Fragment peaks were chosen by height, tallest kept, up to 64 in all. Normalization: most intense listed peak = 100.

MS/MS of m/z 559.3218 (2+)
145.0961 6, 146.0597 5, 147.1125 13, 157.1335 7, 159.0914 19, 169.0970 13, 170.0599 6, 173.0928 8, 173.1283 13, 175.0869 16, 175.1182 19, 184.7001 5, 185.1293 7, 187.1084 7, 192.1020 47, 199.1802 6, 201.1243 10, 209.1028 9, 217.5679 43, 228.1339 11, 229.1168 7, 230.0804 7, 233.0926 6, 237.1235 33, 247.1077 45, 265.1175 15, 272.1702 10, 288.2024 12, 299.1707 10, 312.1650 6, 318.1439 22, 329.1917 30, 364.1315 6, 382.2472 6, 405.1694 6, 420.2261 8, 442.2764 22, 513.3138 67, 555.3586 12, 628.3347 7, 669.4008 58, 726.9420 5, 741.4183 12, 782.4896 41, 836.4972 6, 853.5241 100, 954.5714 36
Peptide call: YTALNLIGPR (0.99)
Modified residues: none
Molecular formula: C51H84N14O14
Calculated mass: 1116.6291 Da
Mass error: -0.1 ppm
Cleavages seen: 9 of 9
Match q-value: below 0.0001
Protein match: Pyruvate dehydrogenase phosphatase regulatory subunit, mitochondrial (PDPR, Q8NCN5)
Species: Homo sapiens
Order not shown by the fragments: none
Fragment assignments: 145.0961 -> internal-TA-CO; 157.1335 -> internal-AL-CO; 173.0928 -> internal-TA; 175.1182 -> y1; 185.1293 -> internal-AL; 228.1339 -> internal-LN; 237.1235 -> a2; 247.1077 -> b2-H2O; 265.1175 -> b2; 272.1702 -> y2; 299.1707 -> internal-ALN; 312.1650 -> y3-NH3; 318.1439 -> b3-H2O; 329.1917 -> y3; 442.2764 -> y4; 555.3586 -> y5; 669.4008 -> y6; 782.4896 -> y7; 836.4972 -> y8-NH3; 853.5241 -> y8; 954.5714 -> y9

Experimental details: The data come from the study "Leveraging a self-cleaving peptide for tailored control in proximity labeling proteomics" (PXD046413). Organism: Homo sapiens. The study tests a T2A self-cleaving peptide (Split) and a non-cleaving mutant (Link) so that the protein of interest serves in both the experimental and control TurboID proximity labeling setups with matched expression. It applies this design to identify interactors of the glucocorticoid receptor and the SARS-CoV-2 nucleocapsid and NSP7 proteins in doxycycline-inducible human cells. Experimental condition: material: cells; extract: streptavidin pull-down of biotinylated proteins. Peptides were generated by digestion with trypsin. The instrument in this experiment was Q Exactive HF. Fragment peaks have been charge-reduced to 1+ wherever their charge could be determined.